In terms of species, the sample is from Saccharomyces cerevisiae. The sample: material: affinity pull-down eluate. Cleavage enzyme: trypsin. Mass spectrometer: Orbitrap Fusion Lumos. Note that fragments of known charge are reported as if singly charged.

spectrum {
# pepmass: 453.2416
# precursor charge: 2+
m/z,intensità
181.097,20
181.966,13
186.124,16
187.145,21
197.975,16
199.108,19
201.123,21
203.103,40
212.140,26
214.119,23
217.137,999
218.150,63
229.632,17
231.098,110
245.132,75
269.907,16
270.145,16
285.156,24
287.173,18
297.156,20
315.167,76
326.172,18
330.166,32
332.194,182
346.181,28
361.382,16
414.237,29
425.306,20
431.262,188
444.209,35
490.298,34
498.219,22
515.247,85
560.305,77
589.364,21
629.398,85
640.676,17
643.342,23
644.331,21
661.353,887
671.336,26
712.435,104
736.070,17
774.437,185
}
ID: MITEVNAK, probability 99%
Molecular formula: C38H68N10O13S
Calculated monoisotopic mass: 904.4688 Da
Error: -0.2 ppm
Backbone bonds with an ion: 6 of 7
Protein match: Eukaryotic translation initiation factor 3 subunit A (RPG1, P38249)
Protein positions: 672-679
Taxon: Saccharomyces cerevisiae
Order taken from the database: A7-K8
Fragment annotation:
mz,ion
217.137,a2
661.353,y6
431.262,y4
774.437,y7
332.194,y3
231.098,int TE
560.305,y5
315.167,y3-NH3
245.132,b2
218.150,y2
203.103,int TE-CO
444.209,int TEVN
330.166,int TEV
414.237,y4-NH3
346.181,b3
285.156,int VNA
214.119,int VN
643.342,y6-H2O
644.331,y6-NH3
201.123,y2-NH3
186.124,int VN-CO